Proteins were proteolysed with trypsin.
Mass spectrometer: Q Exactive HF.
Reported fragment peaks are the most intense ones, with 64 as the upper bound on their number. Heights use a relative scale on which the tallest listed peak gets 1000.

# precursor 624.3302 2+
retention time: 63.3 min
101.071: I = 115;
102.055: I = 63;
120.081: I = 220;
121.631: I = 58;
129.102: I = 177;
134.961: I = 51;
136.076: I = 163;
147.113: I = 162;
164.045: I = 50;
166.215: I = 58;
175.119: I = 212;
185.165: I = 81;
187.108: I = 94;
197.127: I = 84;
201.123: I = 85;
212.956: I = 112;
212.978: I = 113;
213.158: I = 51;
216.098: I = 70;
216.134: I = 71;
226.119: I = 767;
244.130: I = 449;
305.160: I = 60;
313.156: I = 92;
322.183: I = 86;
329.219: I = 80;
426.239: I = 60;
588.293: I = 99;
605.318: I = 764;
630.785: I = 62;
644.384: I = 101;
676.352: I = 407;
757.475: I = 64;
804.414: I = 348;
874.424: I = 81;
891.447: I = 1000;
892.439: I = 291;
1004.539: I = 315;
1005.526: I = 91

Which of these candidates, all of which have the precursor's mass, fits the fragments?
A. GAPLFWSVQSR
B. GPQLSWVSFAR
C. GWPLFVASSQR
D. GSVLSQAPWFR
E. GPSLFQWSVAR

Option D: GSVLSQAPWFR.

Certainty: 99%
Identified fragments: y1 (175.119); y2 (322.183); y4 (605.318); y5 (676.352); y6 (804.414); y7 (891.447); y8 (1004.539); b3 (244.130); y2-NH3 (305.160); y4-NH3 (588.293); y7-NH3 (874.424); b3-H2O (226.119); b5-H2O (426.239); a3 (216.134); internal VL-CO (185.165); internal SV (187.108); internal LS (201.123); internal VL (213.158); internal SQ (216.098); imm Q (101.071); imm F (120.081)